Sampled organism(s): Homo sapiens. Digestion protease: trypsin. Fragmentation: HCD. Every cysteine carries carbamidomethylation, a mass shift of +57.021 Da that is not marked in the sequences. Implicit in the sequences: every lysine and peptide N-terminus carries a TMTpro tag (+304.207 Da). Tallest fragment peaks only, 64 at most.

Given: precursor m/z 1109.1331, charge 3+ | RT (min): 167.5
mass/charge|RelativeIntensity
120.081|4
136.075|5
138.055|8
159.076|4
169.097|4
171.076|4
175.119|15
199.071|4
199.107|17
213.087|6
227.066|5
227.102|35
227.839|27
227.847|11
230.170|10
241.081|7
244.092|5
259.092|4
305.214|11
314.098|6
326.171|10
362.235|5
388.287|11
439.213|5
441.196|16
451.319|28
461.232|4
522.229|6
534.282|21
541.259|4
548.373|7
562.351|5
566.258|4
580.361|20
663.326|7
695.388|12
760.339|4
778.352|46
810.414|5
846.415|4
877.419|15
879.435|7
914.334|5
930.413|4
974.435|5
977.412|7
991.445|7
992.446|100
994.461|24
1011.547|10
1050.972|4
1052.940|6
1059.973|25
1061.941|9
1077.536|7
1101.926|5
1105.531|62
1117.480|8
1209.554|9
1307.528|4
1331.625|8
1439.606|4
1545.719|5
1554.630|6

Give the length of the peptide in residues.
It has 25 residues.

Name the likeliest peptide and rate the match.
GGDEDVDLPEVDGADDDSQDS[Phospho]DDEK, confident

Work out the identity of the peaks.
992.446 b7
1105.531 b8
778.352 b5
227.102 internal PE
451.319 y1
994.461 y6-H3PO4
534.282 b3
580.361 y2
199.107 internal PE-CO
441.196 internal PEVD
877.419 b6
695.388 y3
305.214 tag ion
326.171 internal DLP
1061.941 y17-H3PO4^2
1209.554 y8-H3PO4
1331.625 b10
879.435 y5-H3PO4
1077.536 a8
663.326 b4
977.412 y5
1554.630 y11-H3PO4
244.092 internal QD
562.351 y2-H2O
974.435 b7-H2O
1545.719 b12
362.235 b1
810.414 y4
1101.926 y17-H2O^2
1307.528 y8
1439.606 y10-H3PO4
760.339 b5-H2O

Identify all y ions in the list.
y1, y2, y3, y4, y5 and y8.